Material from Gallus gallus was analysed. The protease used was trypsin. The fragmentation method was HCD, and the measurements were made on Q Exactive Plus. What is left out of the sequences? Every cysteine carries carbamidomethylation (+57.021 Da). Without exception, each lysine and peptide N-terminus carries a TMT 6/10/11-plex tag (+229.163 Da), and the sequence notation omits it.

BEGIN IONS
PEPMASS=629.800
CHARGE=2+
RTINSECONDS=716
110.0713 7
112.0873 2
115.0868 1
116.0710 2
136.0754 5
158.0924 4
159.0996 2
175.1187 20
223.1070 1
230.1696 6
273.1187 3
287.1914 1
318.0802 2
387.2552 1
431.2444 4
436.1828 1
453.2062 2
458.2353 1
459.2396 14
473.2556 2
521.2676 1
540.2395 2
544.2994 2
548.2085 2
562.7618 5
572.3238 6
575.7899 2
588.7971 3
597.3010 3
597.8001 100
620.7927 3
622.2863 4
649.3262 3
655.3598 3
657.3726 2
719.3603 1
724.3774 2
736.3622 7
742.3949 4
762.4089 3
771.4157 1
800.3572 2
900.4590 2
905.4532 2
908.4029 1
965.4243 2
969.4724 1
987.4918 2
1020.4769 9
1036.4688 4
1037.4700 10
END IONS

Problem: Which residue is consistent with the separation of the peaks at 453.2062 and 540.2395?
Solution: Observed 87.0333, residue mass 87.0320, matched to serine (S).

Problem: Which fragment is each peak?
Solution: 112.0873 -> imm R-NH3, 136.0754 -> imm Y, 158.0924 -> y1-NH3, 175.1187 -> y1, 230.1696 -> intact tag, 273.1187 -> y2-NH3, 287.1914 -> b1, 431.2444 -> a3, 436.1828 -> y3-NH3, 453.2062 -> y3, 459.2396 -> b3, 540.2395 -> y4, 572.3238 -> b4, 597.8001 -> precursor-CH4SO^2+, 620.7927 -> precursor-H2O^2+, 655.3598 -> b5-CH4SO, 719.3603 -> b5, 736.3622 -> y6-CH4SO, 742.3949 -> b6-CH4SO, 800.3572 -> y6, 905.4532 -> b7-CH4SO, 1020.4769 -> b8-CH4SO

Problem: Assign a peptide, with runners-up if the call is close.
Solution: GGDLM[Oxidation]SYDR (almost certain)

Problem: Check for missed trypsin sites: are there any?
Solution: Missed cleavages: none.

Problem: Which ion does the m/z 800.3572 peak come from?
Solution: For m/z 800.3572, the assignment is y6: the last 6 residues (LMSYDR), charge 1+.